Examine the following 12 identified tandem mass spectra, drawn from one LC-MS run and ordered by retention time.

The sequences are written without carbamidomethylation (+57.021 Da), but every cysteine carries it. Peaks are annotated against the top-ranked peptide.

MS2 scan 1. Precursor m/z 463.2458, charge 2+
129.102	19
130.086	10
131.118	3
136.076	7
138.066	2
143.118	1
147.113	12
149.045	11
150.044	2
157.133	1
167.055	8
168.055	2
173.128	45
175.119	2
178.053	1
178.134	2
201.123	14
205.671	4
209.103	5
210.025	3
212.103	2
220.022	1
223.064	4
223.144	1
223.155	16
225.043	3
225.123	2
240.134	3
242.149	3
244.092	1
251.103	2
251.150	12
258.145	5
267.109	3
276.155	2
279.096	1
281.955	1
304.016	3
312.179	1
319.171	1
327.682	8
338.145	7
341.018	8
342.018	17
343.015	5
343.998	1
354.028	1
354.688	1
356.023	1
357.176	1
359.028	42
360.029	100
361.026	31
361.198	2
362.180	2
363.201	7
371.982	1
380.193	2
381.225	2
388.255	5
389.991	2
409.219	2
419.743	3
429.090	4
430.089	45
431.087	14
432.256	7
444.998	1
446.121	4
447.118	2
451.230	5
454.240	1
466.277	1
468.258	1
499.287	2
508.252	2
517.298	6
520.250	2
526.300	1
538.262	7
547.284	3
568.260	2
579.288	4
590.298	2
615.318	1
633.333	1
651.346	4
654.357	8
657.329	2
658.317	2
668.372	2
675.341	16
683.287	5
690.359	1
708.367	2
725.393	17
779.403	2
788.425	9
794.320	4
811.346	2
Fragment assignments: 175.119 [y1 +R]; 319.171 [y3 +SG]; 432.256 [y4 +L]; 547.284 [y5 +D]; 675.341 [y6 +Q]; 788.425 [y7 +L]; 251.150 [b2 +HL]; 657.329 [y6-H2O]; 658.317 [y6-NH3]; 361.198 [b3-H2O]; 362.180 [b3-NH3]; 590.298 [b5-NH3]; 223.155 [a2]; 454.240 [prec-H2O++]
Sequence: HLQDLSGR
Confidence: very likely, 90%
Other contenders: none found
Precursor error: -0.7 ppm; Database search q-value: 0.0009

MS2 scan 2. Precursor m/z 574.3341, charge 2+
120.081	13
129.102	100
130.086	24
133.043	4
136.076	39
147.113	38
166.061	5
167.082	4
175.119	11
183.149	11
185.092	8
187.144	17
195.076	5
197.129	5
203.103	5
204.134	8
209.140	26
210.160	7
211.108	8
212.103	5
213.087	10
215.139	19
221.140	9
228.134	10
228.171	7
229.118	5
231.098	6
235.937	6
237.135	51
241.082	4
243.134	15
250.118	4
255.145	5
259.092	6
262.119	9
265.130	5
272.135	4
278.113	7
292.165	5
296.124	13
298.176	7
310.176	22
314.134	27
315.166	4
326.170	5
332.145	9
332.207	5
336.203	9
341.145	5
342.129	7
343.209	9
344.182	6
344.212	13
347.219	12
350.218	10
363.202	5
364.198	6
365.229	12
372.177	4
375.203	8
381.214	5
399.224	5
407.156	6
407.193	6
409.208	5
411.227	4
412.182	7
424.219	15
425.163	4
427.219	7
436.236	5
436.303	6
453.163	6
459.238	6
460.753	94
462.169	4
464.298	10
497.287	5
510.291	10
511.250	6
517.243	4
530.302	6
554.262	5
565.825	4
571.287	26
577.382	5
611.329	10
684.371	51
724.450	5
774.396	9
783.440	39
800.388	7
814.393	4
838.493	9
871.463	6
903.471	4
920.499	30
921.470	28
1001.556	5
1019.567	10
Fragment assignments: 147.113 [y1 +K]; 310.176 [y2 +Y]; 424.219 [y3 +N]; 571.287 [y4 +F]; 684.371 [y5 +I]; 783.440 [y6 +V]; 920.499 [y7 +H]; 460.753 [y7++]; 1019.567 [y8 +V]; 510.291 [y8++]; 228.171 [b2 +KV]; 365.229 [b3 +H]; 464.298 [b4 +V]; 577.382 [b5 +I]; 724.450 [b6 +F]; 838.493 [b7 +N]; 1001.556 [b8 +Y]; 129.102 [y1-H2O]; 130.086 [y1-NH3]; 292.165 [y2-H2O]; 407.193 [y3-NH3]; 554.262 [y4-NH3]; 903.471 [y7-NH3]; 210.160 [b2-H2O]; 347.219 [b3-H2O]; 436.303 [a4]; 565.825 [prec-NH3++]; 209.140 [int(VH-CO)]; 237.135 [int(VH)]; 250.118 [int(NY-CO)]; 262.119 [int(FN)]; 278.113 [int(NY)]; 336.203 [int(VHV)]; 350.218 [int(HVI)]; 375.203 [int(IFN)]; 497.287 [int(HVIF)]; 120.081 [imm F]; 136.076 [imm Y]
Sequence: KVHVIFNYK
Confidence: near certain, 99%
Other contenders: none found
Precursor error: -1.1 ppm; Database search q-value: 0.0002

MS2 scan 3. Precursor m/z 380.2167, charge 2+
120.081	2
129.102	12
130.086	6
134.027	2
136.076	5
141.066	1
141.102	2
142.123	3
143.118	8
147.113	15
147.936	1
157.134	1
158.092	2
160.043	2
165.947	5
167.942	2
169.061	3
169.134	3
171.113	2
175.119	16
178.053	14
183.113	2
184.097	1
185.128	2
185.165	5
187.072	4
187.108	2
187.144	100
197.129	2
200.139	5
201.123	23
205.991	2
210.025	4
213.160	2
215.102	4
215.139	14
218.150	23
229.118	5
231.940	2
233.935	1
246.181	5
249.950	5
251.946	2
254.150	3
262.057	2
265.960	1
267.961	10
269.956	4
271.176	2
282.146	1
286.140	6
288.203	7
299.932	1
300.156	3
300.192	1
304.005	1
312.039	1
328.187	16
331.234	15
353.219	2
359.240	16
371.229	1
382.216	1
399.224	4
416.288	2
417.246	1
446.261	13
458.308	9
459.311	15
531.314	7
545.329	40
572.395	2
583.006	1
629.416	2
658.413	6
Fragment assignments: 147.113 [y1 +K]; 246.181 [y2 +V]; 416.288 [y4 +AV]; 531.314 [y5 +D]; 229.118 [b2 +DL]; 129.102 [y1-H2O]; 130.086 [y1-NH3]; 201.123 [a2]
Sequence: DLDAVVK
Confidence: very likely, 85%
Other contenders: something unlisted [long shot, 15%]
Precursor error: +1.9 ppm; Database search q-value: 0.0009

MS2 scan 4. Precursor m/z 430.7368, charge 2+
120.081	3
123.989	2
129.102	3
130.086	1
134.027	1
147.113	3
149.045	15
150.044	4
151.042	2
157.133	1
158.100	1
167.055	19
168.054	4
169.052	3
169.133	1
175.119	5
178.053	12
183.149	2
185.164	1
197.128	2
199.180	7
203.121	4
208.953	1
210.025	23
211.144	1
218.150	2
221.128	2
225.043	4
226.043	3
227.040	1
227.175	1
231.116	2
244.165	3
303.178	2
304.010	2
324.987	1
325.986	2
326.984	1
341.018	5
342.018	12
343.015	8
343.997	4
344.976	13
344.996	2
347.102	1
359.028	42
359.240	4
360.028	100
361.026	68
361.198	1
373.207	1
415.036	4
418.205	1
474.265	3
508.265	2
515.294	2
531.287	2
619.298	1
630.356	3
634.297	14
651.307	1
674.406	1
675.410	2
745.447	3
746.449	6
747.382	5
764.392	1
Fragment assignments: 175.119 [y1 +R]; 359.240 [y3 +AL]; 474.265 [y4 +D]; 634.297 [y5 +C]; 747.382 [y6 +L]; 227.175 [b2 +IL]; 199.180 [a2]
Sequence: ILCDALR
Confidence: very likely, 90%
Other contenders: none found
Precursor error: +0.6 ppm; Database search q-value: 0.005

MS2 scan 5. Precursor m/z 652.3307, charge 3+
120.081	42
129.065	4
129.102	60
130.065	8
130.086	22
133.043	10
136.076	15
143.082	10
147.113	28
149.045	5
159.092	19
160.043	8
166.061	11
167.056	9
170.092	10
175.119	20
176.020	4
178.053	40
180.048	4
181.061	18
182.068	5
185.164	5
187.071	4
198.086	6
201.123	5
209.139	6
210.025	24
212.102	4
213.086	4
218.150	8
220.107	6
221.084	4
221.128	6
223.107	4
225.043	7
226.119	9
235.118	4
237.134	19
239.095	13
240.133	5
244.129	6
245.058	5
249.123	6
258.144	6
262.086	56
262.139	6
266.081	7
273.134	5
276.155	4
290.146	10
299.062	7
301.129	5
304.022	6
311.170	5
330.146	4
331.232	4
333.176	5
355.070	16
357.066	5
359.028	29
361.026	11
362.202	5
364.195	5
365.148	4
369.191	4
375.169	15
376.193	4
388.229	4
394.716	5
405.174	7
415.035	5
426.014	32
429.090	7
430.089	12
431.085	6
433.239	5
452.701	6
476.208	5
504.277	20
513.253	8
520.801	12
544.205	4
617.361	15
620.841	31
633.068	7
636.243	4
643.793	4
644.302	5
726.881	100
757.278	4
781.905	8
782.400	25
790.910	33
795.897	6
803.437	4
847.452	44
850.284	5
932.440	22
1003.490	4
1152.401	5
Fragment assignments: 175.119 [y1 +R]; 520.801 [y10++]; 620.841 [y12++ +AE]; 726.881 [y14++ +PD]; 790.910 [y15++ +Q]; 847.452 [y16++ +I]; 262.086 [b2 +NM(+15.99)]; 375.169 [b3 +I]; 781.905 [y15-H2O++]; 782.400 [y15-NH3++]; 198.086 [b2-CH4SO]; 245.058 [b2-NH3]; 311.170 [b3-CH4SO]
Sequence: NM(+15.99)IQPDAEQRPSAAALAR
Confidence: very likely, 90%
Other contenders: none found
Precursor error: +0.6 ppm; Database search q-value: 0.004

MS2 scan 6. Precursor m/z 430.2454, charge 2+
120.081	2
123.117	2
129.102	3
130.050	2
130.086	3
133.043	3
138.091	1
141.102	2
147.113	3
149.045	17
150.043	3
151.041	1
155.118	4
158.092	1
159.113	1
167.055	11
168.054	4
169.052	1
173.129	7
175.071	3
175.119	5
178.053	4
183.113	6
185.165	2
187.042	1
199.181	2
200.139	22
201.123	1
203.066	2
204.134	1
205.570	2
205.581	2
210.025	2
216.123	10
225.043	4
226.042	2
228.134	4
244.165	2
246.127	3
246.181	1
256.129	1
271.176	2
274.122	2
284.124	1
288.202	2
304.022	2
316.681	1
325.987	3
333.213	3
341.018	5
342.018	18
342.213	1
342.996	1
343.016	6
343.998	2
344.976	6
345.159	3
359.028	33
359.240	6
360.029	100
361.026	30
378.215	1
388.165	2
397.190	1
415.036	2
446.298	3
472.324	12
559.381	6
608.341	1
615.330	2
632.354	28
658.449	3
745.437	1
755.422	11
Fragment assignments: 175.119 [y1 +R]; 288.202 [y2 +L]; 359.240 [y3 +A]; 472.324 [y4 +L]; 632.354 [y5 +C]; 316.681 [y5++]; 745.437 [y6 +L]; 228.134 [b2 +NL]; 388.165 [b3 +C]; 158.092 [y1-NH3]; 271.176 [y2-NH3]; 342.213 [y3-NH3]; 615.330 [y5-NH3]; 200.139 [a2]; 133.043 [imm C(cam)]
Sequence: NLCLALR
Confidence: near certain, 99%
Other contenders: none found
Precursor error: +2.0 ppm; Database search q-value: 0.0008
Further peaks fit a co-eluting peptide: DSVILSVK (2+, m/z 430.76): 147.113 [y1]; 203.066 [b2]; 246.181 [y2]; 333.213 [y3]; 446.298 [y4]; 559.381 [y5]; 658.449 [y6]

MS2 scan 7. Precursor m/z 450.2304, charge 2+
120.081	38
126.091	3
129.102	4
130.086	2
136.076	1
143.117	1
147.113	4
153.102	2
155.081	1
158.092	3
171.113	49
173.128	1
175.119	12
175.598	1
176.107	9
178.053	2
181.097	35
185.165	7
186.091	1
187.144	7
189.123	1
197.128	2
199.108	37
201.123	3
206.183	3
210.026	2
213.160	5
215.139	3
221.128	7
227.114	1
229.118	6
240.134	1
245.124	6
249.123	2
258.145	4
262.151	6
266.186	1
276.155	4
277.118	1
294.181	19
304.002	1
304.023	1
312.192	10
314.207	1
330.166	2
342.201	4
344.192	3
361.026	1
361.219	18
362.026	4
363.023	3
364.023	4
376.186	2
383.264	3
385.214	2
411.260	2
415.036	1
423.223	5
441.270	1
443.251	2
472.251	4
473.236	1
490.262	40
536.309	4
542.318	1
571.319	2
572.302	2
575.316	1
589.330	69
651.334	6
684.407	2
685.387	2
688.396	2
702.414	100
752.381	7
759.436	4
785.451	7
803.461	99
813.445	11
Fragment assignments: 147.113 [y1 +K]; 276.155 [y2 +E]; 423.223 [y3 +F]; 536.309 [y4 +L]; 651.334 [y5 +D]; 752.381 [y6 +T]; 249.123 [b2 +FT]; 129.102 [y1-H2O]; 130.086 [y1-NH3]; 258.145 [y2-H2O]; 221.128 [a2]; 120.081 [imm F]
Sequence: FTDLFEK
Confidence: very likely, 90%
Other contenders: none found
Precursor error: +2.9 ppm; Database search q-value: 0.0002

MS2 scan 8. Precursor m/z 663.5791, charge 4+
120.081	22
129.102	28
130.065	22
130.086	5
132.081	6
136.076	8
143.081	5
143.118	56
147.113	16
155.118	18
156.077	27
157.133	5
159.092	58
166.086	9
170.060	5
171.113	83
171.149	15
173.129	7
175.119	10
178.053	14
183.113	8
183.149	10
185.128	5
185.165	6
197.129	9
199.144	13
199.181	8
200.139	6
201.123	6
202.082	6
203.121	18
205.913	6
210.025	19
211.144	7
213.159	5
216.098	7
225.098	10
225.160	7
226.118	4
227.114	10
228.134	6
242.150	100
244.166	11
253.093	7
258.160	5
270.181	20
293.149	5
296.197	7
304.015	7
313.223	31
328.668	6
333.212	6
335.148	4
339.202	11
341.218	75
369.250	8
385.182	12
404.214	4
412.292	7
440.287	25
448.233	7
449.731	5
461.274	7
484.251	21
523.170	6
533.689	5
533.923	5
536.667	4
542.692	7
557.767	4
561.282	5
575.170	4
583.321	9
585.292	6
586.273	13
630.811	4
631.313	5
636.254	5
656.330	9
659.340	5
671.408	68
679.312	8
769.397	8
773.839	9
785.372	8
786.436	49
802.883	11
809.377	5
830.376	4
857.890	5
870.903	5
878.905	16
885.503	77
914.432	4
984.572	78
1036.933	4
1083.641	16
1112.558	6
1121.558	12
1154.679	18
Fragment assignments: 175.119 [y1 +R]; 335.148 [y2 +C]; 448.233 [y3 +L]; 585.292 [y4 +H]; 293.149 [y4++]; 656.330 [y5 +A]; 328.668 [y5++]; 785.372 [y6 +E]; 449.731 [y7++ +L]; 557.767 [y9++ +SE]; 679.312 [y11++ +NE]; 533.923 [y13+++ +NK]; 857.890 [y14++ +D]; 914.432 [y15++ +I]; 199.181 [a2]
Sequence: ILDHLTMIDNKNESELEAHLCR
Confidence: very likely, 90%
Other contenders: none found
Precursor error: +1.1 ppm; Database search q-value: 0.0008

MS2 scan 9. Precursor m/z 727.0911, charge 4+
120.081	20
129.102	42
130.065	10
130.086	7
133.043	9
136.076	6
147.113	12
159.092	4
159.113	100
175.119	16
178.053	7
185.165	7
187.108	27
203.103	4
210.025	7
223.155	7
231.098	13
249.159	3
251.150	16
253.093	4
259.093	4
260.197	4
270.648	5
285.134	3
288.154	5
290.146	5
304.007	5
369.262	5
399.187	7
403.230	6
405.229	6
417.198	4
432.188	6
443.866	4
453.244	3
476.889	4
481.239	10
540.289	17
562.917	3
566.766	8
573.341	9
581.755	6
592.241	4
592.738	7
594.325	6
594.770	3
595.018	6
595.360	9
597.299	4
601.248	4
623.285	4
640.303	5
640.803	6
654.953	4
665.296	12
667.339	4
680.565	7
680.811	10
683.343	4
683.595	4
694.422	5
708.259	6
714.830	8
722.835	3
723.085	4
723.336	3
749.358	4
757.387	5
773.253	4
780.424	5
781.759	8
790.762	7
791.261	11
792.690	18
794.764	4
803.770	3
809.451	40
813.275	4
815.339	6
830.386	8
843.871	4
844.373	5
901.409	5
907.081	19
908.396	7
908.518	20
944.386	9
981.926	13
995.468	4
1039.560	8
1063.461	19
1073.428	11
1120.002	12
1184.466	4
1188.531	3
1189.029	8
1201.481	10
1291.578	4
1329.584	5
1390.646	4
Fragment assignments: 175.119 [y1 +R]; 290.146 [y2 +D]; 403.230 [y3 +L]; 540.289 [y4 +H]; 270.648 [y4++]; 815.339 [y6 +CD]; 944.386 [y7 +E]; 1073.428 [y8 +E]; 1201.481 [y9 +Q]; 601.248 [y9++]; 1329.584 [y10 +K]; 665.296 [y10++]; 443.866 [y10+++]; 714.830 [y11++ +V]; 476.889 [y11+++]; 843.871 [y13++ +EE]; 562.917 [y13+++]; 908.396 [y14++ +E]; 981.926 [y15++ +F]; 654.953 [y15+++]; 1063.461 [y16++ +Y]; 1120.002 [y17++ +L]; 1188.531 [y18++ +H]; 792.690 [y18+++]; 830.386 [y19+++ +I]; 907.081 [y21+++ +TE]; 680.565 [y21++++]; 187.108 [b2 +SV]; 288.154 [b3 +T]; 417.198 [b4 +E]; 667.339 [b6 +IH]; 780.424 [b7 +L]; 1184.466 [y9-NH3]; 592.241 [y9-H2O++]; 592.738 [y9-NH3++]; 399.187 [b4-H2O]; 159.113 [a2]; 722.835 [prec-NH3++++]; 203.103 [int(TE-CO)]; 223.155 [int(IH-CO)]; 231.098 [int(TE)]; 251.150 [int(IH)]; 253.093 [int(DH)]; 259.093 [int(EE)]; 481.239 [int(TEIH)]; 120.081 [imm F]; 133.043 [imm C(cam)]; 136.076 [imm Y]; 680.811 [y21++++ 13C]; 723.085 [prec-NH3++++ 13C]; 723.336 [prec-NH3++++ 13C2]; 844.373 [y13++ 13C]; 1189.029 [y18++ 13C]
Sequence: SVTEIHLYFEEEVKQEECDHLDR
Confidence: near certain, 99%
Other contenders: none found
Precursor error: +4.0 ppm; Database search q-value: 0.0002

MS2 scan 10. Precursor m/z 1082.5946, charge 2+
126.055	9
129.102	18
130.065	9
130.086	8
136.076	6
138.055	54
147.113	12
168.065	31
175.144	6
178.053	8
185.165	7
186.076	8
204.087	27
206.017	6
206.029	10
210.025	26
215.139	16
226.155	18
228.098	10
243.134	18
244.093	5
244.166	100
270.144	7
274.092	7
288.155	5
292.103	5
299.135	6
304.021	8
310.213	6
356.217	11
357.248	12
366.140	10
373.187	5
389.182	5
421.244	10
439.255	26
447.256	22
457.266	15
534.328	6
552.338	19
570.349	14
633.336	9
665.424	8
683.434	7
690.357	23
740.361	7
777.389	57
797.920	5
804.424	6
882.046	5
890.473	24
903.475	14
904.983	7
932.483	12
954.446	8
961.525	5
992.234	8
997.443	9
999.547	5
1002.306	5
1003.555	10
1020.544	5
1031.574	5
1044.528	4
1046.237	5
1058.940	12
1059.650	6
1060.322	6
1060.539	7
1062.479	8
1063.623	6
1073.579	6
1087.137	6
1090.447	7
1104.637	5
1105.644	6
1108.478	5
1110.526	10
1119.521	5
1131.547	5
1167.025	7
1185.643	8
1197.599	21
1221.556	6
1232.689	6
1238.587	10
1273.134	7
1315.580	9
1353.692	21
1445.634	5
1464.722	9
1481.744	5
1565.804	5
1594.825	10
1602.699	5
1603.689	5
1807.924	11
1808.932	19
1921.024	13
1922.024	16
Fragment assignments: 147.113 [y1 +K]; 244.166 [y2 +P]; 357.248 [y3 +I]; 804.424 [y7]; 932.483 [y9 +GA]; 1060.539 [y10 +Q]; 1197.599 [y11 +H]; 1353.692 [y13 +GV]; 1481.744 [y14 +Q]; 1594.825 [y15 +L]; 797.920 [y15++]; 904.983 [y17++ +TL]; 1922.024 [y18 +L]; 961.525 [y18++]; 243.134 [b2 +EI]; 356.217 [b3 +L]; 457.266 [b4 +T]; 570.349 [b5 +L]; 683.434 [b6 +L]; 1104.637 [b10]; 1232.689 [b11 +Q]; 1807.924 [b17]; 1921.024 [b18 +I]; 129.102 [y1-H2O]; 130.086 [y1-NH3]; 226.155 [y2-H2O]; 1464.722 [y14-NH3]; 439.255 [b4-H2O]; 552.338 [b5-H2O]; 665.424 [b6-H2O]; 215.139 [a2]; 1073.579 [prec-H2O++]; 1105.644 [b10 13C]; 1808.932 [b17 13C]
Sequence: EILTLLQGVHQGAGFQDIPK
Confidence: near certain, 99%
Other contenders: none found
Precursor error: +2.7 ppm; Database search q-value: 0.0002

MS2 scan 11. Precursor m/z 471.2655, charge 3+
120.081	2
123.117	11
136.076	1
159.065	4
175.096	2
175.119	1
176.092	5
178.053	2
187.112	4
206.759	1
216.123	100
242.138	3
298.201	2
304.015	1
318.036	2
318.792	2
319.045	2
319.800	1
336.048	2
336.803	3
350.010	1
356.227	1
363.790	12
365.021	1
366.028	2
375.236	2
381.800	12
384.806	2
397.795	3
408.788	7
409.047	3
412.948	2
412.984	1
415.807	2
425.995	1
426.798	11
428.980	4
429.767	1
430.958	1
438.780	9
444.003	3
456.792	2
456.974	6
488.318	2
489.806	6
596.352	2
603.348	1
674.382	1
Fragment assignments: 175.119 [y1 +R]; 375.236 [y3 +IS]; 488.318 [y4 +L]; 603.348 [y5 +D]; 674.382 [y6 +A]
Sequence: ELPPTSLADLISR
Confidence: very likely, 90%
Other contenders: none found
Precursor error: +2.0 ppm; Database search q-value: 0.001

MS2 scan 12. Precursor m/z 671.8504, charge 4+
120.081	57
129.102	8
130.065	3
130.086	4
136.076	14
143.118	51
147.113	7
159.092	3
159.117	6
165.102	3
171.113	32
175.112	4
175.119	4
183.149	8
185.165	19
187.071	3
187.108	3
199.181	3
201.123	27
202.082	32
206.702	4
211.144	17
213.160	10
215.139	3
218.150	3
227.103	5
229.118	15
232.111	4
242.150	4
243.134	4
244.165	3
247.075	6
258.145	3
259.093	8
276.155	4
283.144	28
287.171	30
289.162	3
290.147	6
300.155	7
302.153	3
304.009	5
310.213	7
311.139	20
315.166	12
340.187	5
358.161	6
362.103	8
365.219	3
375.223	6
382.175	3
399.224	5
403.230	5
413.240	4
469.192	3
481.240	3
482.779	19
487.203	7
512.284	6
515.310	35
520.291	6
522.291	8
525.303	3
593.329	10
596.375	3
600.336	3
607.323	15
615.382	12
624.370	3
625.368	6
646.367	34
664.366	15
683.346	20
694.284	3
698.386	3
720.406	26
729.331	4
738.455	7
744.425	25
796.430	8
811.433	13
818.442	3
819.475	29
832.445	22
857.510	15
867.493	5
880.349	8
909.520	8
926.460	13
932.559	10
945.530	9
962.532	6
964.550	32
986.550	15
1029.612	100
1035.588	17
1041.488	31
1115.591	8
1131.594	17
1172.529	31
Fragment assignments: 147.113 [y1 +K]; 683.346 [y6]; 796.430 [y7 +L]; 909.520 [y8 +L]; 403.230 [y11+++ +ANI]; 664.366 [y19+++]; 694.284 [b6]; 880.349 [b8 +AD]; 129.102 [y1-H2O]; 130.086 [y1-NH3]; 232.111 [a2]; 120.081 [imm F]
Sequence: CVGFTEADVSVLQAANILLPSNTHK
Confidence: very likely, 90%
Other contenders: none found
Precursor error: +3.2 ppm; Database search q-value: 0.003

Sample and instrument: The origin of the sample is Homo sapiens. Single-cell label-free proteomics compared human oocytes at the germinal vesicle (immature) stage with metaphase II oocytes matured in vitro or in vivo, to describe protein changes during maturation and heterogeneity of in vitro matured oocytes. Several oocytes were often taken from the same donor. Sample details: material: oocyte (single cell); time: metaphase II; treatment: in vitro maturation. Digestion protease: trypsin. Acquisition: HCD on Q Exactive HF.